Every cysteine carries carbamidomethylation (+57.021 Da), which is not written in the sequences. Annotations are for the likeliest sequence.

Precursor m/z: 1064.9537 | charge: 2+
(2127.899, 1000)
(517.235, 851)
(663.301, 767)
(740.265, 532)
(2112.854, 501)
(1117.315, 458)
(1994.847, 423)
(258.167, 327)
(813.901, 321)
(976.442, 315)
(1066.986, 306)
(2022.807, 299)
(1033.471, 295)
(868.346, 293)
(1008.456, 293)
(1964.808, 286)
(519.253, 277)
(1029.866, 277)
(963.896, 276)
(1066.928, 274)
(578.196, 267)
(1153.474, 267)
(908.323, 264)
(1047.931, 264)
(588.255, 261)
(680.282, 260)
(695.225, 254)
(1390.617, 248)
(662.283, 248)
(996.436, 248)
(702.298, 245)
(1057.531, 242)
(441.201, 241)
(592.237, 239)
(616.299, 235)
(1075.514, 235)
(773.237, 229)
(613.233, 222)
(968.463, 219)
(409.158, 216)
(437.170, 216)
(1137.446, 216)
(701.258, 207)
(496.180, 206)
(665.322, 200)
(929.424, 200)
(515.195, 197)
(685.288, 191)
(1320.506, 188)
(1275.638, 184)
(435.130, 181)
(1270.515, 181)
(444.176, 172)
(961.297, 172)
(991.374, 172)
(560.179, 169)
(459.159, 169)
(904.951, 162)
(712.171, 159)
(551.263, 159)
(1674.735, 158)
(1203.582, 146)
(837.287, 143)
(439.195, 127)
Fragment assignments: -
Interpretation: unidentified
Neutral mass: 2127.893 Da

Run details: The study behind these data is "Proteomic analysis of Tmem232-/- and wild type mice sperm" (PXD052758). This one is from Mus musculus. Sample details: material: sperm from caudal epididymis; time: 8 weeks old; multiplexed genotypes: Tmem232 knockout and wild type. Enzymatic digestion was performed using trypsin. Instrument = timsTOF Pro. The peak lists were processed by MaxQuant, which moves fragments of known charge to their 1+ m/z.